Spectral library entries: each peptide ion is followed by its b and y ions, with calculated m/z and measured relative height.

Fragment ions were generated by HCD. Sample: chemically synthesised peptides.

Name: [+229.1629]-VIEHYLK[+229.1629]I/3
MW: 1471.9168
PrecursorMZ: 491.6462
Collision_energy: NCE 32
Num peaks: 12
329.239 6 b1
354.716 100 b4++
436.247 30 b5++
442.323 10 b2
451.787 5 y5++
489.360 57 y2
492.789 6 b6++
571.365 78 b3
602.444 61 y3
708.424 34 b4
765.507 32 y4
871.488 2 b5

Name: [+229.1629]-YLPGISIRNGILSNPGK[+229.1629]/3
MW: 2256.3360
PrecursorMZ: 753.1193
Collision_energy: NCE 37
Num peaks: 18
265.679 7 y3++
376.276 36 y1
393.234 86 b1
433.297 7 y2
506.318 64 b2
530.350 64 y3
565.350 14 b8++
642.883 7 y10++
644.393 14 y4
660.392 7 b4
731.425 43 y5
773.476 14 b5
844.509 14 y6
860.508 7 b6
864.504 21 b14++
876.520 100 y15++
933.062 36 y16++
1014.615 21 y8

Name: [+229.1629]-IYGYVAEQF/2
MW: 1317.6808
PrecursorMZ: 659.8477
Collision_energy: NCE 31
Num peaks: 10
166.086 12 y1
294.145 12 y2
343.254 9 b1
506.318 7 b2
563.339 20 b3
726.402 97 b4
825.471 100 b5
896.508 77 b6
1025.551 46 b7
1153.609 5 b8

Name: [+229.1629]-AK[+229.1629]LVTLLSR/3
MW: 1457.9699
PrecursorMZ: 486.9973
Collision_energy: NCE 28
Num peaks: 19
175.119 55 y1
262.151 4 y2
301.207 7 b1
329.736 23 b2++
375.235 5 y3
386.278 32 b3++
435.812 49 b4++
486.336 95 b5++
488.319 7 y4
542.878 100 b6++
579.892 18 y8++
589.367 27 y5
599.420 63 b7++
642.936 47 b8++
688.435 13 y6
801.519 10 y7
870.618 1 b4
971.665 1 b5
1084.749 1 b6

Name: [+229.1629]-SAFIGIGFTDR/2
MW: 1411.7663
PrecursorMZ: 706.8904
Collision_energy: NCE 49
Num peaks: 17
175.119 100 y1
290.146 9 y2
317.202 51 b1
388.239 72 b2
391.194 4 y3
535.308 68 b3
538.262 3 y4
595.283 5 y5
648.392 17 b4
705.413 38 b5
708.367 2 y6
765.389 5 y7
818.497 3 b6
875.519 5 b7
878.473 3 y8
1025.542 2 y9
1096.579 1 y10

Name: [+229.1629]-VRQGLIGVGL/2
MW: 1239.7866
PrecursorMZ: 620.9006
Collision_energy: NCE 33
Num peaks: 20
132.102 7 y1
189.123 35 y2
288.192 6 y3
329.239 4 b1
345.213 5 y4
392.256 10 b5++
448.798 24 b6++
458.297 3 y5
477.308 68 b7++
485.340 3 b2
526.843 100 b8++
555.353 58 b9++
613.398 4 b3
670.420 1 b4
783.504 6 b5
896.588 10 b6
912.562 3 y9
953.609 13 b7
1052.678 5 b8
1109.699 2 b9

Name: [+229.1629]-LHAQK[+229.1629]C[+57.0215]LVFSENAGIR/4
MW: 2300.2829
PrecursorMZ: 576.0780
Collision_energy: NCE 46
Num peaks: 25
175.119 55 y1
240.660 94 b2++
276.179 19 b3++
288.203 6 y2
340.208 47 b4++
343.254 95 b1
345.224 16 y3
346.227 60 b5+++
399.571 27 b6+++
416.262 20 y4
437.265 2 b7+++
480.313 100 b2
518.837 33 b5++
530.305 35 y5
551.350 51 b3
591.336 2 b11+++
598.852 22 b6++
655.394 8 b7++
659.347 15 y6
679.409 9 b4
704.929 3 b8++
746.379 38 y7
893.448 30 y8
992.516 7 y9
1105.600 1 y10

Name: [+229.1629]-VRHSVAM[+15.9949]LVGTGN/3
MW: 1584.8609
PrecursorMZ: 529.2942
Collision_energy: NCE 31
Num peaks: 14
133.061 43 y1
190.082 30 y2
291.130 10 y3
348.151 8 y4
404.753 2 b5++
440.272 7 b6++
447.220 2 y5
513.789 67 b7++
570.331 100 b8++
619.866 86 b9++
648.376 51 b10++
698.900 25 b11++
727.411 27 b12++
1139.656 1 b8

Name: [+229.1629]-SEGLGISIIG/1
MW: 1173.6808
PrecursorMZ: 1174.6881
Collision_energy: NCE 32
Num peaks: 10
189.123 2 y2
317.202 18 b1
446.245 47 b2
503.266 39 b3
616.350 52 b4
673.372 100 b5
786.456 76 b6
873.488 78 b7
986.572 28 b8
1099.656 5 b9

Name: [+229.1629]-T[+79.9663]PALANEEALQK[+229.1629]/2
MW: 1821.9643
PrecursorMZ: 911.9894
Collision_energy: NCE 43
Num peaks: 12
376.276 100 y1
411.184 48 b1
504.334 56 y2
579.274 11 b3
617.418 33 y3
688.456 28 y4
692.358 5 b4
817.498 12 y5
946.541 8 y6
1060.584 9 y7
1131.621 8 y8
1412.795 5 y11